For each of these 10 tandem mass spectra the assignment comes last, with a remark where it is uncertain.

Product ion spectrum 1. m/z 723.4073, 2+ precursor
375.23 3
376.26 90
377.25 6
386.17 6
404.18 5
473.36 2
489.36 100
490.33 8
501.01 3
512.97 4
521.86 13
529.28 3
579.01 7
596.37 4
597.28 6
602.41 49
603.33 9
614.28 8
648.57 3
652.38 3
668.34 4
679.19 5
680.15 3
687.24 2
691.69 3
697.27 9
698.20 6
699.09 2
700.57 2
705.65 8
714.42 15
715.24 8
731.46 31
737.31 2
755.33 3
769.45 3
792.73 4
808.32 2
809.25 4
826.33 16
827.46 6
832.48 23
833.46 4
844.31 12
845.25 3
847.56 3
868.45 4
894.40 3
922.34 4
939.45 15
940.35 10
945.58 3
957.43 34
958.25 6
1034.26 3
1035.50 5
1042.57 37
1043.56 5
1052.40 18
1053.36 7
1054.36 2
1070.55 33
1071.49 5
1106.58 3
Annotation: {"y(1)": 376.26, "y(2)": 489.36, "y(3)": 602.41, "y(4)": 731.46, "y(5)": 832.48, "y(6)": 945.58, "y(7)": 1042.57, "y(7) 2+": 521.86, "b(4)": 404.18, "b(6)": 614.28, "b(8)": 844.31, "b(9)": 957.43, "b(10)": 1070.55, "b(4)-H2O": 386.17, "b(6)-NH3": 597.28, "b(7)-H2O": 697.27, "b(8)-H2O": 826.33, "b(9)-H2O": 939.45, "b(10)-H2O": 1052.40, "y(1) isotope": 377.25, "y(2) isotope": 490.33, "y(3) isotope": 603.33, "y(5) isotope": 833.46, "b(8) isotope": 845.25, "b(9)-H2O isotope": 940.35, "b(9) isotope": 958.25, "y(7) isotope": 1043.56, "b(10)-H2O isotope": 1053.36, "b(10) isotope": 1071.49}
Leading candidate: SDSNPLTEILK(tmt) (prob. 99%)
Protein's organism: Homo sapiens | Neutral mass: 1444.800 Da

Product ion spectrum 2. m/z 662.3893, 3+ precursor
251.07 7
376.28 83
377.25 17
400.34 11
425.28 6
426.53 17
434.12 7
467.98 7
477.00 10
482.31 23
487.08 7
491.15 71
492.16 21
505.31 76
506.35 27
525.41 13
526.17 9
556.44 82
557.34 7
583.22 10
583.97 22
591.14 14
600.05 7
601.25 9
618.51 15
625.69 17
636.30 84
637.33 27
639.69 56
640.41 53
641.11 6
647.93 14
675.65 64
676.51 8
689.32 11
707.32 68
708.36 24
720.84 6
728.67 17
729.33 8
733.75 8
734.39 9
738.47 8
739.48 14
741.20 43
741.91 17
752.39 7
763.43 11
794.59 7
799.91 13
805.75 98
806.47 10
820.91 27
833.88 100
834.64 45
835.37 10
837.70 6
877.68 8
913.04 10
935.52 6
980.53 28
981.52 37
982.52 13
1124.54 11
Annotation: {"y(1)": 376.28, "y(2)": 505.31, "y(3)": 636.30, "y(4)": 707.32, "y(6)": 935.52, "b(11) 2+": 583.22, "b(12) 2+": 639.69, "b(13) 2+": 675.65, "b(14) 2+": 741.20, "b(15) 2+": 805.75, "y(9)-H2O 2+": 600.05, "b(7)-NH3": 752.39, "y(1) isotope": 377.25, "y(2) isotope": 506.35, "y(4) isotope": 708.36}
Leading candidate: RPVVLFGPIADIAMEK(tmt) (prob. 99%)
Protein's organism: Homo sapiens | Neutral mass: 1984.146 Da

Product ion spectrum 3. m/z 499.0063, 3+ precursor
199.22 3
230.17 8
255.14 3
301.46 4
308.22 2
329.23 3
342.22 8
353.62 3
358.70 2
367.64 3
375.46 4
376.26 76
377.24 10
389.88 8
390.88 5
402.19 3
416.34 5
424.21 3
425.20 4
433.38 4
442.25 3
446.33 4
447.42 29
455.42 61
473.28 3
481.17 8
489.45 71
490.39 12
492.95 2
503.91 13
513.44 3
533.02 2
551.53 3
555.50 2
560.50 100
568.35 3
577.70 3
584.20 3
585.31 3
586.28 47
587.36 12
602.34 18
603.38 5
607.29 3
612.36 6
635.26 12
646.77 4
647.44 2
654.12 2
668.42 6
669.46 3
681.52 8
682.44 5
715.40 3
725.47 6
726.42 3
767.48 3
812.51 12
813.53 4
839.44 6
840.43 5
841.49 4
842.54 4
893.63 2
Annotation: {"y(1)": 376.26, "y(2)": 489.45, "y(3)": 602.34, "y(4)": 715.40, "y(5)": 812.51, "y(6) 2+": 455.42, "b(2)": 473.28, "b(3)": 586.28, "b(4) 2+": 342.22, "b(6)": 893.63, "b(6) 2+": 447.42, "b(7) 2+": 503.91, "b(8) 2+": 560.50, "y(3)-NH3": 585.31, "b(3)-H2O": 568.35, "y(1) isotope": 377.24, "y(2) isotope": 490.39, "b(3) isotope": 587.36, "y(3) isotope": 603.38, "y(5) isotope": 813.53}
Leading candidate: K(tmt)DLPPLLLK(tmt) (prob. 85%); else (tmt)-KDLPPLLLK(tmt) (prob. 10%)
Positional isomers that this scan does not fully resolve.
Protein's organism: Homo sapiens | Neutral mass: 1493.997 Da

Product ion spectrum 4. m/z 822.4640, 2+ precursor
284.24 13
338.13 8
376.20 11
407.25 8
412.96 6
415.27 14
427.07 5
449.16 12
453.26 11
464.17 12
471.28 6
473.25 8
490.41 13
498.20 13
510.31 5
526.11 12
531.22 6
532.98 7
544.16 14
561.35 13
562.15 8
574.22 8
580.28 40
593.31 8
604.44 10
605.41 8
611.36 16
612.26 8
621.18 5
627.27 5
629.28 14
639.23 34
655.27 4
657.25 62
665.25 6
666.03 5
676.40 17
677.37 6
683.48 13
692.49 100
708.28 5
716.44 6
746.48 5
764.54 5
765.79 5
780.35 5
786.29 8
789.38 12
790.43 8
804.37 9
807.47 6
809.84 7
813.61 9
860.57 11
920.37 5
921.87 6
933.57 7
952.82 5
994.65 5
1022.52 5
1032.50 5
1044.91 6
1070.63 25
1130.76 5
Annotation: {"y(1)": 376.20, "y(2)": 490.41, "y(3)": 561.35, "y(4)": 676.40, "y(5)": 789.38, "y(6)": 860.57, "y(8)": 1070.63, "y(11) 2+": 692.49, "b(4)": 473.25, "b(5)": 574.22, "y(11)-H2O 2+": 683.48, "p-H2O 2+": 813.61, "y(4) isotope": 677.37}
Leading candidate: LFPDTPLALDANK(tmt) (prob. 99%)
Protein's organism: Homo sapiens | Neutral mass: 1642.913 Da

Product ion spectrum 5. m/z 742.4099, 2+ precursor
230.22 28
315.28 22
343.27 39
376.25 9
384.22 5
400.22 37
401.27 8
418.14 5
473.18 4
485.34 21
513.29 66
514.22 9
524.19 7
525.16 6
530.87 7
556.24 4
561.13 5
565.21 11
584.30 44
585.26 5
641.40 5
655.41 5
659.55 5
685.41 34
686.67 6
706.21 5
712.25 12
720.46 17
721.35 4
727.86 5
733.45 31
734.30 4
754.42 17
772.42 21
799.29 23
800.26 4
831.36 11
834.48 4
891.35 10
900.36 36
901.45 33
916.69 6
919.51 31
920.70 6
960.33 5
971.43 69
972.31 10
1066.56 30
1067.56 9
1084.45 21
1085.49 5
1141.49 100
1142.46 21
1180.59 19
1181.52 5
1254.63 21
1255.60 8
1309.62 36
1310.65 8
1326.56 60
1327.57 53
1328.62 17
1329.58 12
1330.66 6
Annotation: {"y(3)": 418.14, "y(4)": 565.21, "y(5)": 712.25, "y(6)": 799.29, "y(7)": 900.36, "y(8)": 971.43, "y(9)": 1084.45, "y(10)": 1141.49, "b(1)": 343.27, "b(2)": 400.22, "b(3)": 513.29, "b(4)": 584.30, "b(5)": 685.41, "b(6)": 772.42, "b(7)": 919.51, "b(8)": 1066.56, "b(9)": 1180.59, "b(10)": 1309.62, "b(6)-H2O": 754.42, "a(1)": 315.28, "a(3)": 485.34, "a(4)": 556.24, "p-H2O 2+": 733.45, "b(2) isotope": 401.27, "b(3) isotope": 514.22, "b(4) isotope": 585.26, "y(6) isotope": 800.26, "b(7) isotope": 920.70, "y(8) isotope": 972.31, "b(8) isotope": 1067.56, "y(9) isotope": 1085.49, "y(10) isotope": 1142.46, "b(9) isotope": 1181.52, "b(10) isotope": 1310.65}
Leading candidate: (tmt)-LGLATSFFNER (prob. 99%)
Protein's organism: Homo sapiens | Neutral mass: 1482.805 Da

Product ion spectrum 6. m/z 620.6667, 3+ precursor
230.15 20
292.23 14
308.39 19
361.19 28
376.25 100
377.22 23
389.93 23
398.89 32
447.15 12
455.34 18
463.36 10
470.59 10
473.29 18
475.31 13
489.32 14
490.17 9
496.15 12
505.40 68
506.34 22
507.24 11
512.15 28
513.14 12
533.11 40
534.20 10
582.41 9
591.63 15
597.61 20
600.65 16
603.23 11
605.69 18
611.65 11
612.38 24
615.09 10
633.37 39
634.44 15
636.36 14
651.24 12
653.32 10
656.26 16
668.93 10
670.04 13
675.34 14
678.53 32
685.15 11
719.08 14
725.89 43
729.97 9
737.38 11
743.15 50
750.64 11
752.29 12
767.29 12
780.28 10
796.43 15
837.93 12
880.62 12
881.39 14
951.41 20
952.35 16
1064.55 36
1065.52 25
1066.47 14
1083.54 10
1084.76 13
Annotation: {"y(1)": 376.25, "y(2)": 505.40, "y(3)": 633.37, "y(4)": 796.43, "y(4) 2+": 398.89, "y(5) 2+": 455.34, "y(6) 2+": 512.15, "b(8)": 951.41, "b(9)": 1064.55, "b(9) 2+": 533.11, "b(11) 2+": 678.53, "b(12) 2+": 743.15, "y(1) isotope": 377.22, "y(2) isotope": 506.34, "y(3) isotope": 634.44, "b(9) isotope": 1065.52}
Leading candidate: DLQTHGWLLYQEK(tmt) (prob. 99%)
Protein's organism: Homo sapiens | Neutral mass: 1858.978 Da

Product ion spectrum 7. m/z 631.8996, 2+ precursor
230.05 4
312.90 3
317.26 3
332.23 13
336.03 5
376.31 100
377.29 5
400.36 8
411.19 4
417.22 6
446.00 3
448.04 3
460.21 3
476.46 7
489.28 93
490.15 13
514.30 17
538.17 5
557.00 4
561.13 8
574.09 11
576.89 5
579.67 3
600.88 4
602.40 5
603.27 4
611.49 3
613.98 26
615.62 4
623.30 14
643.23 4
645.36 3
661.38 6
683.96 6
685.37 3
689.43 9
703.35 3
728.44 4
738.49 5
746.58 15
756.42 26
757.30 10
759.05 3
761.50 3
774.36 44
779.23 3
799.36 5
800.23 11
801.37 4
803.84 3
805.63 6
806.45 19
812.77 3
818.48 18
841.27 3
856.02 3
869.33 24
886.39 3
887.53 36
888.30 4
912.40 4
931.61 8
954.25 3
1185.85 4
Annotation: {"y(1)": 376.31, "y(2)": 489.28, "y(3)": 602.40, "y(4)": 689.43, "y(5)": 818.48, "y(6)": 931.61, "b(3)": 332.23, "b(6)": 661.38, "b(7)": 774.36, "b(8)": 887.53, "b(6)-H2O": 643.23, "b(7)-H2O": 756.42, "a(4)": 417.22, "y(1) isotope": 377.29, "y(2) isotope": 490.15, "b(7)-H2O isotope": 757.30}
Leading candidate: AFLLESLLK(tmt) (prob. 99%)
Protein's organism: Homo sapiens | Neutral mass: 1261.785 Da

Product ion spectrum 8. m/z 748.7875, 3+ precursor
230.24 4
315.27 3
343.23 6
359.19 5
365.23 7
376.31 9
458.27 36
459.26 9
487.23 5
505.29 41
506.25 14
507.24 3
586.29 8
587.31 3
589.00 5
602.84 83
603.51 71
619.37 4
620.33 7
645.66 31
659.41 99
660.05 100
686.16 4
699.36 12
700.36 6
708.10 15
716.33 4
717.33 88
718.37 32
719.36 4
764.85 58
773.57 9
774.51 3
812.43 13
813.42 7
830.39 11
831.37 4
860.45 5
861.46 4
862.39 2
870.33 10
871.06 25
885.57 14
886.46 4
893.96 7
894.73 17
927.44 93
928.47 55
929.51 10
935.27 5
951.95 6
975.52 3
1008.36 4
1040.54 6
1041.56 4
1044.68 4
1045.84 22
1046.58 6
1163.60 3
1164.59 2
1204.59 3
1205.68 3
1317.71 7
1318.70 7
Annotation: {"y(3)": 619.37, "y(8) 3+": 376.31, "y(11) 2+": 717.33, "y(15) 2+": 894.73, "b(1)": 359.19, "b(10)": 1204.59, "b(10) 2+": 602.84, "b(11)": 1317.71, "b(11) 2+": 659.41, "b(13) 2+": 764.85, "y(4)-NH3": 699.36, "y(15)-H2O 2+": 885.57, "y(4)-NH3 isotope": 700.36, "b(10) isotope": 1205.68, "b(11) isotope": 1318.70}
Leading candidate: (tmt)-EPVPSALPPSLIPPSK(tmt)R isolated at M+1 (prob. 55%)
Neutral mass: 2243.341 Da (M+1 peak)

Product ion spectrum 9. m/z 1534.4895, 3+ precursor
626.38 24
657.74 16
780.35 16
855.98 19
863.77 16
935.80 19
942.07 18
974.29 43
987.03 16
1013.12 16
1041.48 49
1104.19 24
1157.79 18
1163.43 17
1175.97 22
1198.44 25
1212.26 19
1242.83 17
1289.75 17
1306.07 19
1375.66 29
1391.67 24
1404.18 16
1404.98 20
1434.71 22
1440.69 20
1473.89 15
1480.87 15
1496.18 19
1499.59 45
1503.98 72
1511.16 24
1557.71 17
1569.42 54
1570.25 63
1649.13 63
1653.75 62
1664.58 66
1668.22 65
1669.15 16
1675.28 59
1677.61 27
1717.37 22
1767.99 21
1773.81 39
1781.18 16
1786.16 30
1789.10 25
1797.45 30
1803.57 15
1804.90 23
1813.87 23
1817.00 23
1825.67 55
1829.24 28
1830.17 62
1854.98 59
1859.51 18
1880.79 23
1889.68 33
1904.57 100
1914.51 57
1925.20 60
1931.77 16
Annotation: {"y(27) 2+": 1511.16, "y(35) 2+": 1854.98, "b(23) 2+": 1391.67, "b(26) 2+": 1569.42, "b(28) 2+": 1677.61, "b(31) 2+": 1830.17}
Leading candidate: (tmt)-ASK(tmt)FGSTRGAGTVFDAFPDQVAIQLNDTHPALAIPELMR isolated at M+1 (prob. 30%)
Neutral mass: 4600.447 Da (M+1 peak)

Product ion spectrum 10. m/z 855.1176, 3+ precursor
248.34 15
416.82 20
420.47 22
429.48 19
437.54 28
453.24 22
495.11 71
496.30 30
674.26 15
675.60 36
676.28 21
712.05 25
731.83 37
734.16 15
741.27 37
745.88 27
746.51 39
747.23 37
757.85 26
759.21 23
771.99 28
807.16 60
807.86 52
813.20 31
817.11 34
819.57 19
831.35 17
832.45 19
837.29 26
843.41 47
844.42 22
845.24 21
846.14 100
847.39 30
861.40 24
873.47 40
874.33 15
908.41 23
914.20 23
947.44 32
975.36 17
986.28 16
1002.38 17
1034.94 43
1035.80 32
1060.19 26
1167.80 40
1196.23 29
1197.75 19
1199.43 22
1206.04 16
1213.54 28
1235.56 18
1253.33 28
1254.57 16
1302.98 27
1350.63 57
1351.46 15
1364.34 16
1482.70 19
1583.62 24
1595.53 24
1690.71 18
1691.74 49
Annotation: {"y(6)": 746.51, "y(7)": 843.41, "y(8)": 914.20, "y(13)": 1253.33, "y(14)": 1350.63, "y(14) 2+": 675.60, "y(17)": 1690.71, "y(17) 2+": 846.14, "y(20) 2+": 1034.94, "b(2)": 495.11, "b(2) 2+": 248.34, "b(5)": 873.47, "b(5) 2+": 437.54, "b(8)": 1213.54, "b(15) 2+": 861.40, "b(20) 3+": 759.21, "y(13)-H2O": 1235.56, "b(2) isotope": 496.30, "y(7) isotope": 844.42, "b(5) isotope": 874.33, "y(14) isotope": 1351.46}
Leading candidate: K(tmt)HHLQPENPGPGGAAPSLEQNR (prob. 85%)
Protein's organism: Homo sapiens | Neutral mass: 2562.331 Da

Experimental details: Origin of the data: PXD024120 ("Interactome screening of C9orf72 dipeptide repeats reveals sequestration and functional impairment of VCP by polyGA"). In terms of species, the sample is from Homo sapiens. Sample details: strain: HEK293T; material: cells; extract: streptavidin pull-down of biotinylated proteins; mixed conditions: BioID2 alone, BioID2-polyGP, -polyGA, -polyPA, -polyGR, -polyPR, pools. Enzymatic digestion was performed using trypsin. Setup: Orbitrap Fusion Lumos, CID. Fragment m/z values are accurate only to about 0.5.